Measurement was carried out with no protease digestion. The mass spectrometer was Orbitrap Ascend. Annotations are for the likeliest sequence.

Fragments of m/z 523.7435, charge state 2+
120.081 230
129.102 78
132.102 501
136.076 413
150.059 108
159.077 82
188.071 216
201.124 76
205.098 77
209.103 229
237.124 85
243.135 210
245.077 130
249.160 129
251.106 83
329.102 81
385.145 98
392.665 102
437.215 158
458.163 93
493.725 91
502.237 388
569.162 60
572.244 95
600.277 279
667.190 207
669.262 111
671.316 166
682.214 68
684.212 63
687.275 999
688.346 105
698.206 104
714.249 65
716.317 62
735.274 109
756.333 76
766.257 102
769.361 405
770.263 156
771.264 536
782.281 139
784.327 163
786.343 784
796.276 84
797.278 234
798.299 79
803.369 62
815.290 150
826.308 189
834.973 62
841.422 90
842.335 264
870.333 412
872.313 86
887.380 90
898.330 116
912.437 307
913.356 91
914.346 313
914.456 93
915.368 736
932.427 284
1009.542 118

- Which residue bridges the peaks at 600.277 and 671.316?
  Taking the difference yields 71.039, in agreement with alanine (A), residue mass 71.037.

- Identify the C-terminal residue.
  Residue: leucine or isoleucine (L/I).

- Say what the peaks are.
  132.10 [y(1)] | 136.08 [imm. Y] | 209.10 [b(2)] | 243.14 [y(2)-H2O] | 437.22 [b(4)] | 600.28 [b(5)] | 671.32 [b(6)] | 786.34 [b(7)]

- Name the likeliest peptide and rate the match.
  HALDYADEL
Match confidence: 99%

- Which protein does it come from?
  E3 SUMO-protein ligase RanBP2 (RANBP2, P49792), residues 1267 to 1275.

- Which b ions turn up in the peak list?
  b2, b4, b5, b6 and b7.